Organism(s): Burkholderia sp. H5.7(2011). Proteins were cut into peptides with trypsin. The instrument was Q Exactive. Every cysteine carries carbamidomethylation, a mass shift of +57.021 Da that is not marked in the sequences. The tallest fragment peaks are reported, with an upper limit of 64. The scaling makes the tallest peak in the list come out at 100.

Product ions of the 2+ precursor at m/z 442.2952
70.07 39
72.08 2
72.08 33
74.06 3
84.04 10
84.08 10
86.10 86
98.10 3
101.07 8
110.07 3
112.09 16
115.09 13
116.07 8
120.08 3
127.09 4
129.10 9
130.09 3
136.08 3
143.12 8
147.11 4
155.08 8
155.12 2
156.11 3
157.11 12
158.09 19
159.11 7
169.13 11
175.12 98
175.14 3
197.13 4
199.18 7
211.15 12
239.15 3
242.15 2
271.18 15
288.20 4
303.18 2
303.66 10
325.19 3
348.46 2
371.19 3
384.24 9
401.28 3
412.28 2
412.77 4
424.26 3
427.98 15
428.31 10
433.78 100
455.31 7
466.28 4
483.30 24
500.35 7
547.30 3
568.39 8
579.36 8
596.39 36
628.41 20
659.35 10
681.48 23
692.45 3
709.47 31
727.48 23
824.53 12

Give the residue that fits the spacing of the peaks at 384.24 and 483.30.
The spacing comes out at 99.06. That corresponds to valine (V), residue mass 99.07.

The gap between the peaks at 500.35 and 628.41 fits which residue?
The separation is 128.06, consistent with glutamine (Q) at residue mass 128.06.

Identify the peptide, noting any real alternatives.
RVQVLLR, confident, 99%

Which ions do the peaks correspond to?
433.78: prec-NH3(2+)
175.12: y1
86.10: Imm-L/I
596.39: b5
72.08: Imm-V
709.47: b6
483.30: b4
727.48: y6
681.48: a6
628.41: y5
158.09: y1-NH3
112.09: Imm-R-NH3
271.18: y2-NH3
157.11: y1-H2O
84.04: Imm-Q-NH3
384.24: b3
101.07: Imm-Q
568.39: a5
579.36: b5-NH3
455.31: a4
500.35: y4
466.28: b4-NH3
288.20: y2
692.45: b6-NH3
239.15: b2-NH3
401.28: y3

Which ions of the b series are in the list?
b3, b4, b5 and b6.

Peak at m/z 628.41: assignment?
m/z 628.41 represents y5, namely the last 5 residues (QVLLR), charge 1+.

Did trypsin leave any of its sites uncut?
1 missed: after R1.

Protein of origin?
Aconitate hydratase (acnA, A0A1B4PYV0, Burkholderia cepacia), residues 873 to 879 (other genes whose proteins hold it: 4).